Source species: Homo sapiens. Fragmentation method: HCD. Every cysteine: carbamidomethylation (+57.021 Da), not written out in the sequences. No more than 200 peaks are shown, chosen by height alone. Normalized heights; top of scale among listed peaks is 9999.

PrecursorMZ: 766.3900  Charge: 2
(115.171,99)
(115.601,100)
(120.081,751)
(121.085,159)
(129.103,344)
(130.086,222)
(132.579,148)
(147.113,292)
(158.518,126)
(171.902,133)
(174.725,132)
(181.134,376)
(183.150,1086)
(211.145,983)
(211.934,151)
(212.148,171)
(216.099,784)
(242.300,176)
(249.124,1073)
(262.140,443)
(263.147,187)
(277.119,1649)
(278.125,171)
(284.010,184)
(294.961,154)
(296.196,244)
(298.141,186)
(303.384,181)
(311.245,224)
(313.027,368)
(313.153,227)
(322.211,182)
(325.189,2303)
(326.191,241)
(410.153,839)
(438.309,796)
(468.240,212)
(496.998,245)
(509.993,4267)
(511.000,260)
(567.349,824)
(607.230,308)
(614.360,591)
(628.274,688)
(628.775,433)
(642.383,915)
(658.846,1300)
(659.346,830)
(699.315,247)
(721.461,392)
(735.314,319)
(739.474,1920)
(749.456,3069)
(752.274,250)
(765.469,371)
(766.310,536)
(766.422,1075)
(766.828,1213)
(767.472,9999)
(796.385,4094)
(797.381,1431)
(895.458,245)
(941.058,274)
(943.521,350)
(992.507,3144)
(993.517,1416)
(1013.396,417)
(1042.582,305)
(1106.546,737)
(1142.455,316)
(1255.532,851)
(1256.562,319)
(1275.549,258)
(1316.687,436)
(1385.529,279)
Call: SQPLNPVPGSSSFSK - high, 90%
Modified residues: none; Elemental formula: C67H106N18O23; Theoretical neutral mass: 1530.7678 Da; Precursor mass error: -1.5 ppm; Backbone bonds with an ion: 8 of 14; From protein: Forkhead box protein P4 (FOXP4, Q8IVH2); Position in protein: 381-395; Species: Homo sapiens; Observed mass: 1530.765 Da; Residues whose order the peaks leave open: S1-Q2, P8-S11, S12-S14
Fragment assignments:
  120.081 imm. F
  121.085 imm. F isotope
  129.103 y1-H2O
  130.086 y1-NH3
  147.113 y1
  216.099 b2
  313.153 b3
  325.189 int. PLN
  326.191 int. PLN isotope
  468.240 y4
  658.846 y13 2+
  659.346 y13 2+ isotope
  796.385 y8
  797.381 y8 isotope
  895.458 y9
  992.507 y10
  993.517 y10 isotope
  1106.546 y11
  1316.687 y13